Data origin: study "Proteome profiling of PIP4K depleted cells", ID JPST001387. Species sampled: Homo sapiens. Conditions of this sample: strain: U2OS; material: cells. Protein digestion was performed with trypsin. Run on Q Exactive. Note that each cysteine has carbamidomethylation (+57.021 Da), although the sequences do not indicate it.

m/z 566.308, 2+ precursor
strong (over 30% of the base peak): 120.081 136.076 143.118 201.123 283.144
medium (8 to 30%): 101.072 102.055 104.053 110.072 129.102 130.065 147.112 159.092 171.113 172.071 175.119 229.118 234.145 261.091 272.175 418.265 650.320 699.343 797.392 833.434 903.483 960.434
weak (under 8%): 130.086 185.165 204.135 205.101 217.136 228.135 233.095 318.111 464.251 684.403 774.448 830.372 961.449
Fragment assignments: 147.112 [y1] | 418.265 [y4] | 774.448 [y7] | 903.483 [y8] | 229.118 [b2] | 129.102 [y1-H2O] | 130.086 [y1-NH3] | 201.123 [a2] | 102.055 [imm. E] | 159.092 [imm. W]
Top hit: VEEGWLSLAK
Confidence in the match: 90%
Lower-ranked matches: n/a
Elemental formula: C52H82N12O16; Theoretical neutral mass: 1130.5972 Da; Bonds covered: 4 of 9; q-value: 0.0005; From protein: Vacuolar ATPase assembly protein VMA22 (VMA22, Q96NT0); Order not shown by the fragments: V1-E2, G4-L6, S7-A9